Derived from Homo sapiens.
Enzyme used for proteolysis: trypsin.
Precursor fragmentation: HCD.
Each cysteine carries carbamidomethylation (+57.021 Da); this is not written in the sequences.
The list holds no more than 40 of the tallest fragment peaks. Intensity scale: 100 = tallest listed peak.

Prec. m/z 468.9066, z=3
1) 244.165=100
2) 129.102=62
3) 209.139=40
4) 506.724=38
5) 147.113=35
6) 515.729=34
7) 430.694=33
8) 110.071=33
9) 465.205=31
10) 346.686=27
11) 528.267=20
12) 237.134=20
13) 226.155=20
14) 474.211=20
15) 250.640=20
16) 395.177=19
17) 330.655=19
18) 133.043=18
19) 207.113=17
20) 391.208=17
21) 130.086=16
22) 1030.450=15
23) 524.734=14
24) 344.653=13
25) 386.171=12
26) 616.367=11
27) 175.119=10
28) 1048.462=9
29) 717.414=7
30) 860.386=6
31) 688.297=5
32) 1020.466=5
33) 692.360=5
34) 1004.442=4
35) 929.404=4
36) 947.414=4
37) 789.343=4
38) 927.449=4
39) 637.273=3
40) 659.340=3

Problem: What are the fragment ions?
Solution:
* 147.11 = y1
* 244.17 = y2
* 616.37 = y6
* 717.41 = y7
* 659.34 = y11++
* 391.21 = b3
* 528.27 = b4
* 688.30 = b5
* 344.65 = b5++
* 789.34 = b6
* 395.18 = b6++
* 860.39 = b7
* 430.69 = b7++
* 947.41 = b8
* 474.21 = b8++
* 1048.46 = b9
* 524.73 = b9++
* 129.10 = y1-H2O
* 130.09 = y1-NH3
* 226.16 = y2-H2O
* 386.17 = b6-H2O++
* 929.40 = b8-H2O
* 465.21 = b8-H2O++
* 1030.45 = b9-H2O
* 515.73 = b9-H2O++
* 207.11 = a2
* 1020.47 = a9
* 110.07 = H immonium
* 133.04 = C(cam) immonium

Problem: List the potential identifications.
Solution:
1) SFRHCTASTLPK, probability 0.99